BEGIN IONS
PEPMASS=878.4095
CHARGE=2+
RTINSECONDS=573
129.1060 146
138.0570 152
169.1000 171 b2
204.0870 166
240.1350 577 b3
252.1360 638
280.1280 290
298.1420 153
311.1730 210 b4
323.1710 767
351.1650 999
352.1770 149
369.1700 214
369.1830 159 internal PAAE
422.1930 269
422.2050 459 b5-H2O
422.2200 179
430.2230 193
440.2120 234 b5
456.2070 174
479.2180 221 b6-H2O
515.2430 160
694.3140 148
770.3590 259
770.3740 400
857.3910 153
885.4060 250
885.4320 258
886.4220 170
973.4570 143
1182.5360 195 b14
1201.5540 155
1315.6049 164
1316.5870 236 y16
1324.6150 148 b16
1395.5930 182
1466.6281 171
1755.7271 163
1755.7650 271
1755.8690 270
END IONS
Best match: APAAEGGKDEAAGGAAAAAAE, probability 0.90
Calculated mass: 1754.8071 Da | Mass error: -1.5 ppm | Matched intensity: 25% | Bond coverage: 6 of 20 | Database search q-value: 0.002 | Precursor neutral mass: 1754.804 Da | Order taken from the database: A1-P2, G6-G14, A17-E21

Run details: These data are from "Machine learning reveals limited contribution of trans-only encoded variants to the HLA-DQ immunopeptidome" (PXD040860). The biological source of the sample is Homo sapiens. These are peptides measured without any protease digest. Acquisition was done on TripleTOF 5600.